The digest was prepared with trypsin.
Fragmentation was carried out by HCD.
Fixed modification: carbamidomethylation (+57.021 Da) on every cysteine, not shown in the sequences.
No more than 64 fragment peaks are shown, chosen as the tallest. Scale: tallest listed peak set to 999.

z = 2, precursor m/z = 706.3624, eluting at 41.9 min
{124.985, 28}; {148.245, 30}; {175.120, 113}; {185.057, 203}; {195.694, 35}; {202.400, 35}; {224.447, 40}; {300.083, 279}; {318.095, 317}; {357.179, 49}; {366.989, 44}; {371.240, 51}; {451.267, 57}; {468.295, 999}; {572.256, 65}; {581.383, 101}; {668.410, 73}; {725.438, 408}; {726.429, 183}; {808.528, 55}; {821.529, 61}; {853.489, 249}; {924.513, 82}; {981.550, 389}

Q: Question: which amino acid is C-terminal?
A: That is arginine (R).

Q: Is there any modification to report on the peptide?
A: None.

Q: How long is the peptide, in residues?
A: A total of 14 residues.

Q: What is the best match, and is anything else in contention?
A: DSDLGAQGSLPPVR
Certainty: 99%

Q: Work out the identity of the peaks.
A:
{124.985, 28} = ?; {148.245, 30} = ?; {175.120, 113} = y1; {185.057, 203} = b2-H2O; {195.694, 35} = ?; {202.400, 35} = ?; {224.447, 40} = ?; {300.083, 279} = b3-H2O; {318.095, 317} = b3; {357.179, 49} = DLGA internal; {366.989, 44} = ?; {371.240, 51} = y3; {451.267, 57} = y4-NH3; {468.295, 999} = y4; {572.256, 65} = ?; {581.383, 101} = y5; {668.410, 73} = y6; {725.438, 408} = y7; {726.429, 183} = ?; {808.528, 55} = ?; {821.529, 61} = ?; {853.489, 249} = y8; {924.513, 82} = y9; {981.550, 389} = y10

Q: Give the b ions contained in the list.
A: b3.